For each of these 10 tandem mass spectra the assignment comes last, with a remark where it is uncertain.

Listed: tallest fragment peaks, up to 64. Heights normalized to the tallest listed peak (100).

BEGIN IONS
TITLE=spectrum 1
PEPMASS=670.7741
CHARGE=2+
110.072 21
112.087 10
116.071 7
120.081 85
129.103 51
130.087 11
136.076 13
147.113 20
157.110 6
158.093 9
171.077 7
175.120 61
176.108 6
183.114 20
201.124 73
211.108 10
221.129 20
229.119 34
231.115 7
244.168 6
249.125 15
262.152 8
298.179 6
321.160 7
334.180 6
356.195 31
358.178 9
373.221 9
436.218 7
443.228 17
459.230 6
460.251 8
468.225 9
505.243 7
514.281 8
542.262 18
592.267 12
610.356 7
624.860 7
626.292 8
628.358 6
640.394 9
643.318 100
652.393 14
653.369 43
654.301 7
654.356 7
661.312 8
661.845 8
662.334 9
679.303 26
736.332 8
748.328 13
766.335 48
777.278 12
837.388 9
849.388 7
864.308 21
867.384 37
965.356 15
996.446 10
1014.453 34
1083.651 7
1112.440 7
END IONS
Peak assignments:
| m/z | ion |
|---|---|
| 175.12 | y1 +R |
| 262.15 | y2 +S |
| 436.22 | y4 +SS |
| 777.28 | y7 +SSS(ph) |
| 864.31 | y8 +S |
| 965.36 | y9 +T |
| 1112.44 | y10 +F |
| 229.12 | b2 +EV |
| 157.11 | y1-H2O |
| 158.09 | y1-NH3 |
| 505.24 | y5-H3PO4 |
| 592.27 | y6-H3PO4 |
| 679.30 | y7-H3PO4 |
| 766.34 | y8-H3PO4 |
| 867.38 | y9-H3PO4 |
| 1014.45 | y10-H3PO4 |
| 211.11 | b2-H2O |
| 358.18 | b3-H2O |
| 459.23 | b4-H2O |
| 201.12 | a2 |
| 221.13 | int. FT-CO |
| 231.12 | int. FT-H2O |
| 249.13 | int. FT |
| 112.09 | immonium R-NH3 |
| 120.08 | immonium F |
Putative IDs:
1. EVFTSSSS(ph)SSSR | fair, 70%
2. EVFTSSS(ph)SSSSR | speculative, 15%
The doubt is over which residue is modified.
Organism: Homo sapiens

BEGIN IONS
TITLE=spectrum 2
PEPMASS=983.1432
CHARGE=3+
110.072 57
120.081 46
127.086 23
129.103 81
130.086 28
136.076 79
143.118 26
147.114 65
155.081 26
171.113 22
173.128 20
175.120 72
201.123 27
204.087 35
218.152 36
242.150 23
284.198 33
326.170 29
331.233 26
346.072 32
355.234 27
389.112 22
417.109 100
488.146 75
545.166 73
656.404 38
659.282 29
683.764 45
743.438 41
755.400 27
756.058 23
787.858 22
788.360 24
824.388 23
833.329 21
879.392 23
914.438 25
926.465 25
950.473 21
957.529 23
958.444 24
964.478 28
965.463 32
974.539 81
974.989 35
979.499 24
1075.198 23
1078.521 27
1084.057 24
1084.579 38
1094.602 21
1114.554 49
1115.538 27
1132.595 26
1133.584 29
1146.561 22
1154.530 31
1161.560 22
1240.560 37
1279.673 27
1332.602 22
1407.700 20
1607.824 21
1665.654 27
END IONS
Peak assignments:
| m/z | ion |
|---|---|
| 147.11 | y1 +K |
| 950.47 | y18++ |
| 1154.53 | y21++ +YMN |
| 1240.56 | y23++ +GD |
| 1332.60 | y25++ +AL |
| 171.11 | b2 +GL |
| 284.20 | b3 +L |
| 355.23 | b4 +A |
| 129.10 | y1-H2O |
| 130.09 | y1-NH3 |
| 143.12 | a2 |
| 242.15 | int. ALG |
| 110.07 | immonium H |
| 136.08 | immonium Y |
Putative IDs:
1. GLLALGDYMNVQCHACIGGTNVGEDIRK | fair, 70%
2. anything else | speculative, 30%

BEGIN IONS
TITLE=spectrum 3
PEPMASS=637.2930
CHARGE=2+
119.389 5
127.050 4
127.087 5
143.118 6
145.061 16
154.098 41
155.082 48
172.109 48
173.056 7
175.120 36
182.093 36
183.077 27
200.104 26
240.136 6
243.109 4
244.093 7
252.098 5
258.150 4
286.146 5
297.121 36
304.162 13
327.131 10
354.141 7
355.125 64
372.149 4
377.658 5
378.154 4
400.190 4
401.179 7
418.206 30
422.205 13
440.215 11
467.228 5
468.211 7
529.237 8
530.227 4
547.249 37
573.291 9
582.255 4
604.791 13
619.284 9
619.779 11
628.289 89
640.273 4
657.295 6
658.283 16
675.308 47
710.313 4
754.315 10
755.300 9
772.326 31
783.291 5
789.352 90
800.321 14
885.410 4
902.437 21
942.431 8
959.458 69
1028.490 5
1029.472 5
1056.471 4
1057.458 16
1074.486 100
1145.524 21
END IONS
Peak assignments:
| m/z | ion |
|---|---|
| 175.12 | y1 +R |
| 304.16 | y2 +E |
| 418.21 | y3 +N |
| 547.25 | y4 +E |
| 675.31 | y5 +Q |
| 789.35 | y6 +N |
| 902.44 | y7 +L |
| 959.46 | y8 +G |
| 1074.49 | y9 +N(deam) |
| 1145.52 | y10 +A |
| 200.10 | b2 +QA |
| 372.15 | b4 +N(deam)G |
| 401.18 | y3-NH3 |
| 529.24 | y4-H2O |
| 530.23 | y4-NH3 |
| 657.30 | y5-H2O |
| 658.28 | y5-NH3 |
| 772.33 | y6-NH3 |
| 885.41 | y7-NH3 |
| 942.43 | y8-NH3 |
| 1056.47 | y9-H2O |
| 1057.46 | y9-NH3 |
| 182.09 | b2-H2O |
| 183.08 | b2-NH3 |
| 297.12 | b3-H2O |
| 354.14 | b4-H2O |
| 355.13 | b4-NH3 |
| 467.23 | b5-H2O |
| 468.21 | b5-NH3 |
| 582.26 | b6-NH3 |
| 710.31 | b7-NH3 |
| 172.11 | a2 |
| 628.29 | p-H2O++ |
| 145.06 | int. N(deam)G-CO |
| 173.06 | int. N(deam)G |
| 243.11 | int. NQ |
| 244.09 | int. EN |
Putative IDs:
1. QAN(deam)GLNQENER | firm, 99%
Molecular formula: C49H80N18O22
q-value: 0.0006
Organism: Homo sapiens

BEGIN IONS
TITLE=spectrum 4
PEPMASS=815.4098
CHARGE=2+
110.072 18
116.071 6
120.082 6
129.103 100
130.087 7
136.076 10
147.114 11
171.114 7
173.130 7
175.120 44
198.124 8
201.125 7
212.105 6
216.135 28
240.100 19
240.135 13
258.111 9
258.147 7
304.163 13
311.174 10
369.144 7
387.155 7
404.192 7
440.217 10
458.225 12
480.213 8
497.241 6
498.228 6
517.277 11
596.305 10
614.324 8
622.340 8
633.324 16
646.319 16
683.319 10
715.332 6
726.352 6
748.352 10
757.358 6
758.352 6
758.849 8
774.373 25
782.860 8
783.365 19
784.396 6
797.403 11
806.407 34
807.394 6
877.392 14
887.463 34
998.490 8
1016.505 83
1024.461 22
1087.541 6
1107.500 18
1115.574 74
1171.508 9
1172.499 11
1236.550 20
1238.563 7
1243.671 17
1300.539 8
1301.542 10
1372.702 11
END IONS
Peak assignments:
| m/z | ion |
|---|---|
| 175.12 | y1 +R |
| 404.19 | y3 +ND |
| 517.28 | y4 +L |
| 646.32 | y5 +E |
| 774.37 | y6 +Q |
| 887.46 | y7 +L |
| 1016.51 | y8 +E |
| 1115.57 | y9 +V |
| 1243.67 | y10 +K |
| 622.34 | y10++ |
| 1372.70 | y11 +E |
| 258.11 | b2 +(ac)-TN |
| 387.16 | b3 +E |
| 757.36 | y6-NH3 |
| 998.49 | y8-H2O |
| 240.10 | b2-H2O |
| 369.14 | b3-H2O |
| 497.24 | b4-H2O |
| 498.23 | b4-NH3 |
| 596.31 | b5-H2O |
| 116.07 | a1 |
| 806.41 | p-H2O++ |
| 240.14 | int. EK-H2O |
| 258.15 | int. EK |
Putative IDs:
1. (ac)-TNEKVELQELNDR | good, 90%
Molecular formula: C67H112N20O27
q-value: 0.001

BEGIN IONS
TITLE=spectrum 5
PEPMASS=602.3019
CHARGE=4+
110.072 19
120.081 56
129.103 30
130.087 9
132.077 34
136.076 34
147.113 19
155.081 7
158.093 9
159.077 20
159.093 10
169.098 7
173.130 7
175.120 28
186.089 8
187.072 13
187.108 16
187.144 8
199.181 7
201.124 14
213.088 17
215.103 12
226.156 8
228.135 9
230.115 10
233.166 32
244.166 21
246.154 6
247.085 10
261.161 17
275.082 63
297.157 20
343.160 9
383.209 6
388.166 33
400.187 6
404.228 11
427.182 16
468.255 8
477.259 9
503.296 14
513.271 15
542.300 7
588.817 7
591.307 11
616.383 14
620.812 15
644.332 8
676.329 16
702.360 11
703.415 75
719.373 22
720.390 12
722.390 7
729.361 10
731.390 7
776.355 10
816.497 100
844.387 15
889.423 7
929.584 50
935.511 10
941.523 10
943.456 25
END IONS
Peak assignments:
| m/z | ion |
|---|---|
| 147.11 | y1 +K |
| 244.17 | y2 +P |
| 503.30 | y4 +KM |
| 616.38 | y5 +L |
| 620.81 | y10++ |
| 215.10 | b2 +VD |
| 513.27 | b5 +INA |
| 129.10 | y1-H2O |
| 130.09 | y1-NH3 |
| 226.16 | y2-H2O |
| 676.33 | y11-NH3++ |
| 187.11 | a2 |
| 110.07 | immonium H |
| 159.09 | immonium W |
Putative IDs:
1. VDINAPDVDVQGPDW(diox)HLKMPK | speculative, 35%
2. anything else | fair, 65%

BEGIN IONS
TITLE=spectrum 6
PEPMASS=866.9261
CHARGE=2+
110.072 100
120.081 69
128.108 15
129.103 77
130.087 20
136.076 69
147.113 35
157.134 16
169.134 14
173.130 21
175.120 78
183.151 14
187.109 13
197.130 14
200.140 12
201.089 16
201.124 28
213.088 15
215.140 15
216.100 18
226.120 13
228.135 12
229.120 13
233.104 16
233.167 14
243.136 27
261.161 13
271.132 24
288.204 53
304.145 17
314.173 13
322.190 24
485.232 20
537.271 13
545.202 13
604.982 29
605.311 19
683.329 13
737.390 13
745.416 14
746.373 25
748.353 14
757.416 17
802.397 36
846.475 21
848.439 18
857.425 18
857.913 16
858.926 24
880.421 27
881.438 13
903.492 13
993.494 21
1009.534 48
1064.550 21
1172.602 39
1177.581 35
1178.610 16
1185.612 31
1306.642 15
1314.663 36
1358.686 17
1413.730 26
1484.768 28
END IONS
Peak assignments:
| m/z | ion |
|---|---|
| 147.11 | y1 +K |
| 737.39 | y7 |
| 1177.58 | y11 |
| 271.13 | b2 +(ac)-ID |
| 485.23 | b4 +VD |
| 881.44 | b8 |
| 129.10 | y1-H2O |
| 130.09 | y1-NH3 |
| 200.14 | y2-H2O |
| 201.12 | y2-NH3 |
| 128.11 | a1 |
| 243.14 | a2 |
| 857.91 | p-H2O++ |
| 110.07 | immonium H |
Putative IDs:
1. (ac)-IDVDAPDIDIHGPDAK | speculative, 30%
2. anything else | fair, 70%

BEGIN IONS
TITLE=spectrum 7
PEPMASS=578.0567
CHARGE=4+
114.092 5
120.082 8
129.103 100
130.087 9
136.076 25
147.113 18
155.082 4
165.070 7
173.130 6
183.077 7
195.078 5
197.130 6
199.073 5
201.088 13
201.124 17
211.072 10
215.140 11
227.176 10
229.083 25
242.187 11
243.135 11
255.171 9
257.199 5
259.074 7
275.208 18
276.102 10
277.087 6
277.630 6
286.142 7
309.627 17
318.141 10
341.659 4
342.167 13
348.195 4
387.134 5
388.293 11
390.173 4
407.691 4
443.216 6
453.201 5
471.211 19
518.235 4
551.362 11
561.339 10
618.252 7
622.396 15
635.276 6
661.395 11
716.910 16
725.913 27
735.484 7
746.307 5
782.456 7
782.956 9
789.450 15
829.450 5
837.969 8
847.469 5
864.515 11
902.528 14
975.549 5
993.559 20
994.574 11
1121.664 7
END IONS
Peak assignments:
| m/z | ion |
|---|---|
| 147.11 | y1 +K |
| 275.21 | y2 +K |
| 388.29 | y3 +L |
| 551.36 | y4 +Y |
| 622.40 | y5 +A |
| 735.48 | y6 +L |
| 864.52 | y7 +E |
| 993.56 | y8 +E |
| 1121.66 | y9 +K |
| 561.34 | y9++ |
| 661.40 | y11++ +SL |
| 725.91 | y12++ +E |
| 782.46 | y13++ +I |
| 229.08 | b2 +(ac)-AD |
| 342.17 | b3 +L |
| 471.21 | b4 +E |
| 618.25 | b5 +M(ox) |
| 746.31 | b6 +Q |
| 129.10 | y1-H2O |
| 130.09 | y1-NH3 |
| 257.20 | y2-H2O |
| 975.55 | y8-H2O |
| 716.91 | y12-H2O++ |
| 837.97 | y14-NH3++ |
| 211.07 | b2-H2O |
| 453.20 | b4-H2O |
| 201.09 | a2 |
| 443.22 | a4 |
| 173.13 | int. SL-CO |
| 201.12 | int. SL |
| 215.14 | int. LE-CO |
| 242.19 | int. LK |
| 243.14 | int. LE |
| 259.07 | int. EM(ox)-H2O |
| 276.10 | int. M(ox)Q |
| 277.09 | int. EM(ox) |
| 348.20 | int. LAY |
| 390.17 | int. LEM(ox) |
| 136.08 | immonium Y |
| 782.96 | y13++ M+1 |
Putative IDs:
1. (ac)-ADLEM(ox)QIESLKEELAYLKK | fair, 80%
2. anything else | speculative, 20%

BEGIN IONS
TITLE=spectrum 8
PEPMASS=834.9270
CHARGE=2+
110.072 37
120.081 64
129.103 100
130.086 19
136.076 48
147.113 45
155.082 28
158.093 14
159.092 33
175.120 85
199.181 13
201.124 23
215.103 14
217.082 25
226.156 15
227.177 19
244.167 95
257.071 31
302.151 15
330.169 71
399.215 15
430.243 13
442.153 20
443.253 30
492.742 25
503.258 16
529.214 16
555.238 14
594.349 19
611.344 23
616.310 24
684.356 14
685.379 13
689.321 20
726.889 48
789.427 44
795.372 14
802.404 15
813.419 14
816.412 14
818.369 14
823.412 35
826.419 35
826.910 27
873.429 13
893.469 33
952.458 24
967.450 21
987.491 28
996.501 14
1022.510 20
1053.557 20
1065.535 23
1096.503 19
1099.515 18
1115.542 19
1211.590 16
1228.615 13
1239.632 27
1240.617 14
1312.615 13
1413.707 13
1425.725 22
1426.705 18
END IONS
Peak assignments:
| m/z | ion |
|---|---|
| 147.11 | y1 +K |
| 244.17 | y2 +P |
| 685.38 | y6 |
| 1053.56 | y10 |
| 1239.63 | y12 +GE |
| 684.36 | y13++ +K |
| 155.08 | b2 +PG |
| 302.15 | b3 +F |
| 430.24 | b4 +K |
| 616.31 | b6 +GE |
| 492.74 | b10++ |
| 1099.52 | b11 +D |
| 1312.62 | b13 +VN |
| 1425.73 | b14 +L |
| 129.10 | y1-H2O |
| 130.09 | y1-NH3 |
| 226.16 | y2-H2O |
| 967.45 | b10-NH3 |
| 826.42 | p-NH3++ |
| 120.08 | immonium F |
Putative IDs:
1. PGFKGEGPDVDVNLPK | good, 90%
Molecular formula: C75H117N19O24
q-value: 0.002
Organism: Homo sapiens

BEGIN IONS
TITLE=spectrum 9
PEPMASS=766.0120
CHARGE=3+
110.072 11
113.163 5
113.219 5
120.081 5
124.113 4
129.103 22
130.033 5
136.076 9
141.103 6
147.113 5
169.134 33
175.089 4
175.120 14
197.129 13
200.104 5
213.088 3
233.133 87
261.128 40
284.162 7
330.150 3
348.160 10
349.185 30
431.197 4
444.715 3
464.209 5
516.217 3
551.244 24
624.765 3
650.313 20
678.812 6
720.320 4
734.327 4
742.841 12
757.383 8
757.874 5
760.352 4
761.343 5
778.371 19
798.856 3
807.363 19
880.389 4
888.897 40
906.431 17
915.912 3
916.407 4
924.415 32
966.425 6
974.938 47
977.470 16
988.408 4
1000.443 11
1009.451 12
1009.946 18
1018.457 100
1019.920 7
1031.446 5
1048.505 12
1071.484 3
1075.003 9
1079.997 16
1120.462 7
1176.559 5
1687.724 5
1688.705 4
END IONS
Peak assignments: -
Putative IDs: unidentified

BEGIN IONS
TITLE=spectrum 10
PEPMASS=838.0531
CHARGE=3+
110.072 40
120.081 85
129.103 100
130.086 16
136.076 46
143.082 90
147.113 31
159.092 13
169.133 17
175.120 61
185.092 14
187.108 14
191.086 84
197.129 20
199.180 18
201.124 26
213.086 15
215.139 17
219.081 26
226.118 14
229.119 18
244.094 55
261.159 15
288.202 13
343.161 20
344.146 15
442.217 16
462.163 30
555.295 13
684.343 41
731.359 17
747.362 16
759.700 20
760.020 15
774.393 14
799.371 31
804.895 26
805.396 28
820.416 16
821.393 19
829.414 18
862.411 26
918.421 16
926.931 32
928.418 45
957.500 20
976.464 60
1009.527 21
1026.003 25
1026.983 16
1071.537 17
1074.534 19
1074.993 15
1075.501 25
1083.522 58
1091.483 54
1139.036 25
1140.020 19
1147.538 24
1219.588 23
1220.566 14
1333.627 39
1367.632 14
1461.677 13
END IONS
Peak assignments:
| m/z | ion |
|---|---|
| 175.12 | y1 +R |
| 442.22 | y3 +NH(ox) |
| 555.30 | y4 +I |
| 684.34 | y5 +E |
| 799.37 | y6 +D |
| 928.42 | y7 +E |
| 1091.48 | y8 +Y |
| 1219.59 | y9 +K |
| 1333.63 | y10 +N |
| 731.36 | y11++ +K |
| 804.90 | y12++ +F |
| 862.41 | y13++ +D |
| 926.93 | y14++ +E |
| 976.46 | y15++ +V |
| 1026.00 | y16++ +V |
| 1083.52 | y17++ +D |
| 1147.54 | y18++ +Q |
| 219.08 | b2 +SM |
| 462.16 | b4 +QD |
| 918.42 | y14-NH3++ |
| 1074.99 | y17-NH3++ |
| 1139.04 | y18-NH3++ |
| 1026.98 | b17-H2O++ |
| 191.09 | a2 |
| 201.12 | int. VE-CO |
| 229.12 | int. VE |
| 244.09 | int. QD |
| 343.16 | int. QDV |
| 344.15 | int. VED |
| 110.07 | immonium H |
| 120.08 | immonium F |
| 136.08 | immonium Y |
| 805.40 | y12++ M+1 |
| 1075.50 | y17-NH3++ M+1 |
Putative IDs:
1. SMQDVVEDFKNKYEDEINH(ox)R | fair, 75%
2. anything else | speculative, 25%

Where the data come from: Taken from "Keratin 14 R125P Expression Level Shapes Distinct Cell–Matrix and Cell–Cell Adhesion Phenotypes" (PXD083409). The material is from Homo sapiens. Sample details: material: integrin adhesion complexes from keratinocytes; time: 72 h culture; extract: DTBP-crosslinked integrin adhesion complex isolation, in-gel trypsin digestion. Protease for the digest: trypsin. Instrument: Q Exactive HF.